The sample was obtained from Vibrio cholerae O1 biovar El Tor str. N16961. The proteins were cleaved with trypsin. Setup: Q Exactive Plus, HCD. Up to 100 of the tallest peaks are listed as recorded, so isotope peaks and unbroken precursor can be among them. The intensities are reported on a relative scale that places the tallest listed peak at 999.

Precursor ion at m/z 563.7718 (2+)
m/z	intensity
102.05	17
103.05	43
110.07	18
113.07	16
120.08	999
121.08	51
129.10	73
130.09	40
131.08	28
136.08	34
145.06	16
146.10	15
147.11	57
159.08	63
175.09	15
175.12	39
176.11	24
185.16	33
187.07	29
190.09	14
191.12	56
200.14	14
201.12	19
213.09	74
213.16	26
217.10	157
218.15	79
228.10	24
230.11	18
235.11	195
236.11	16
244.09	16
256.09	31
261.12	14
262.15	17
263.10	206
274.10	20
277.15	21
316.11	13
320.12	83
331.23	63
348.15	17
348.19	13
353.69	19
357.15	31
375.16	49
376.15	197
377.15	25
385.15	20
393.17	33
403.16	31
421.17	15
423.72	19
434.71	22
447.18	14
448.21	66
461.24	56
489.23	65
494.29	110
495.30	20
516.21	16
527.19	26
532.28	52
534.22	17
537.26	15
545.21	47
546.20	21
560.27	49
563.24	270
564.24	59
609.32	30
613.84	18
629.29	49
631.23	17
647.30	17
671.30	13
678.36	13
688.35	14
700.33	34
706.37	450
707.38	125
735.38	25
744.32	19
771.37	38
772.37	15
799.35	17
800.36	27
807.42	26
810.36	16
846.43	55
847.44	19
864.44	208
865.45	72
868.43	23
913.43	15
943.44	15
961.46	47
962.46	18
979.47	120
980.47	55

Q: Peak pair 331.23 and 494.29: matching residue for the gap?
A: Between the peaks lies a gap of 163.06, matching tyrosine (Y), for which the residue mass is 163.06.

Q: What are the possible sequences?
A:
* FDGTPDYLAK - very strong, 99%

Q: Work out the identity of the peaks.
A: 120.08 Imm-F, 121.08 Imm-F 13C, 129.10 y1-H2O, 130.09 y1-NH3, 131.08 int(GT-CO), 136.08 Imm-Y, 147.11 y1, 159.08 int(GT), 200.14 y2-H2O, 201.12 y2-NH3, 213.09 int(PD), 218.15 y2, 235.11 a2, 236.11 a2 13C, 263.10 b2, 277.15 int(YL), 320.12 b3, 331.23 y3, 348.19 int(YLA), 353.69 y6++, 376.15 int(PDY), 377.15 int(PDY) 13C, 393.17 a4, 403.16 b4-H2O, 421.17 b4, 423.72 y8-H2O++, 489.23 int(PDYL), 494.29 y4, 495.30 y4 13C, 560.27 int(PDYLA), 609.32 y5, 706.37 y6, 707.38 y6 13C, 807.42 y7, 846.43 y8-H2O, 847.44 y8-H2O 13C, 864.44 y8, 865.45 y8 13C, 961.46 y9-H2O, 962.46 y9-H2O 13C, 979.47 y9, 980.47 y9 13C

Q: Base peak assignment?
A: At m/z 120.08 the ion is Imm-F, which denotes the immonium ion of phenylalanine.

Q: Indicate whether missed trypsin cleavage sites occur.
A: None.

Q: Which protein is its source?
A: Iron(III) ABC transporter, periplasmic iron-compound-binding protein (VC_A0227, Q9KMU2), residues 95 to 104.

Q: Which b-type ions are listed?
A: b2, b3 and b4.